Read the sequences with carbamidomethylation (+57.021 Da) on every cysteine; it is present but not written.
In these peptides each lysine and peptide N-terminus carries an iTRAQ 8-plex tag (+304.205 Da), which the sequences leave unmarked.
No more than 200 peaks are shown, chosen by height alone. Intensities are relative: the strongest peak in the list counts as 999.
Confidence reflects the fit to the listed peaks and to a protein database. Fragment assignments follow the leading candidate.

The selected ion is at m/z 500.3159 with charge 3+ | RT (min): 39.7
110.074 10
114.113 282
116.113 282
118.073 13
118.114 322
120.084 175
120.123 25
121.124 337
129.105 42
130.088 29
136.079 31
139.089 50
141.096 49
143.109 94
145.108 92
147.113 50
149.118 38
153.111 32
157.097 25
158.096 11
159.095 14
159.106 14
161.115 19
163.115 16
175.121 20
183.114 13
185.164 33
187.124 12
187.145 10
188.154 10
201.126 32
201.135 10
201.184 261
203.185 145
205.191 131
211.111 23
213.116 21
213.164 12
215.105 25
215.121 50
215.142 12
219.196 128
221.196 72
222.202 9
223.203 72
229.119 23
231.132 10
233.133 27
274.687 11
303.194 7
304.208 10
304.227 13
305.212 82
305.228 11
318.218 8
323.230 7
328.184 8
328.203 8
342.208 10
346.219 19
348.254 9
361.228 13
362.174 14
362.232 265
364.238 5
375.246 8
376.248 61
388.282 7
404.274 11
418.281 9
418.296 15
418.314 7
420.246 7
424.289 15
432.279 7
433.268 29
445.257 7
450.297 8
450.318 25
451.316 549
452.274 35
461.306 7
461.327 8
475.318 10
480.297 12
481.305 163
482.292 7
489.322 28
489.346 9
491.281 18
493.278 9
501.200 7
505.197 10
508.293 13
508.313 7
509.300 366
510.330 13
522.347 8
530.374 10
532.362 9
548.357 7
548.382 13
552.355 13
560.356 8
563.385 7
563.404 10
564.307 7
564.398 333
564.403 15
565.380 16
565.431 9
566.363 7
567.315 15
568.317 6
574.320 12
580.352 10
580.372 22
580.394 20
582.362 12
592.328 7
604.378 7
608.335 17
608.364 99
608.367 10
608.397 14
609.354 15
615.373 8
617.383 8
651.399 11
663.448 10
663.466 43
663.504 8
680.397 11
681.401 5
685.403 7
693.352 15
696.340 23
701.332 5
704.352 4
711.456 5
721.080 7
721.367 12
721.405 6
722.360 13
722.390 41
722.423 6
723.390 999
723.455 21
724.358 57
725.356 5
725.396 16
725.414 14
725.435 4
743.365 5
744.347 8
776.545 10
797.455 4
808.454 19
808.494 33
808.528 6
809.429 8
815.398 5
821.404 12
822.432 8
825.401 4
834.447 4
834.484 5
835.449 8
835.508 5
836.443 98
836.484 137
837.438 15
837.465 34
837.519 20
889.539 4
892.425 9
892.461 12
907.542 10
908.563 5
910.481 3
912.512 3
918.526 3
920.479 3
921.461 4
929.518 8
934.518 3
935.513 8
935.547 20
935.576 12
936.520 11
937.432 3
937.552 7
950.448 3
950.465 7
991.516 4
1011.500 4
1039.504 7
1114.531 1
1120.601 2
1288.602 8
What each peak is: {"451.32": "y1+", "564.40": "y2+", "663.47": "y3+", "776.55": "y4+", "362.23": "b1+", "509.30": "b2+", "608.37": "b3+", "723.39": "b4+", "836.48": "b5+", "935.55": "b6+", "560.36": "y7-H2O++", "481.31": "a2+", "580.37": "a3+", "229.12": "int. DL", "328.18": "int. VDL", "305.21": "cleaved tag", "114.11": "reporter ion", "116.11": "reporter ion", "118.11": "reporter ion", "120.12": "reporter ion"}
Leading candidate: GFVDLVIK
Confidence: almost certain, 99%
Modifications: only the fixed ones
Molecular formula: C57[13C]14H119N15[15N]2O17
Error: -8.1 ppm
Intensity explained: 46%
Bonds covered: 7 of 7
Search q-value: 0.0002
Order not shown by the fragments: none

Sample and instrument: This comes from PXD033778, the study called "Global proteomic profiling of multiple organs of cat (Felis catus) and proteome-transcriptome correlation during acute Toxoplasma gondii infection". Taxon: Felis catus. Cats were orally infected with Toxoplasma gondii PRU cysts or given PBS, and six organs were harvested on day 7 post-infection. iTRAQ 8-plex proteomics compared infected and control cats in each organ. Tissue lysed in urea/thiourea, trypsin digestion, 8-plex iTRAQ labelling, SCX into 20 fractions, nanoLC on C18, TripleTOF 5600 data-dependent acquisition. Conditions of this sample: time: 7 days post-infection. Protein digestion was performed with trypsin. Mass spectrometer used: TripleTOF 5600.